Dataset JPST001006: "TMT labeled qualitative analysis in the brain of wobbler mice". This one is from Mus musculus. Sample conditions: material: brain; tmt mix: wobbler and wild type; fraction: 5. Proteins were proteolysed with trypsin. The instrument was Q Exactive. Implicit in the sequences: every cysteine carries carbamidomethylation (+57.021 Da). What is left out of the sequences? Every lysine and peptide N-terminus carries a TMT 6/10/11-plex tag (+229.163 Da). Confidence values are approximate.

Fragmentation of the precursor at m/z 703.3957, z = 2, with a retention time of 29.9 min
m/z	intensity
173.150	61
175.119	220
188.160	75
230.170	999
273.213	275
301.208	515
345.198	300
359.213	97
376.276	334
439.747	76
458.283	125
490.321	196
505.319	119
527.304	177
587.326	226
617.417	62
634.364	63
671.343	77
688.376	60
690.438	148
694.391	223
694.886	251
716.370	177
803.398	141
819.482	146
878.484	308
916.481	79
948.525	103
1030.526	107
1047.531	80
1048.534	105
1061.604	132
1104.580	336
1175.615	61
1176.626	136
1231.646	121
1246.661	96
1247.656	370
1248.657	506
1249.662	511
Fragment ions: y1 +K at 376.276; y2 +N at 490.321; y4 +SI at 690.438; y5 +E at 819.482; y6 +E at 948.525; y7 +L at 1061.604; b1 +D at 345.198; b2 +L at 458.283; b3 +E at 587.326; b4 +E at 716.370; b5 +S at 803.398; b6 +I at 916.481; b7 +N at 1030.526; a4 at 688.376; precursor-H2O++ at 694.391; precursor-NH3++ at 694.886; tag ion at 230.170
Call: DLEESINK (very strong)
Theoretical neutral mass: 1404.7866 Da
Backbone bonds with an ion: 7 of 7
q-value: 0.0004
Protein match: CLIP-associating protein 1 (Clasp1, Q80TV8)
Residues the ladder does not order: none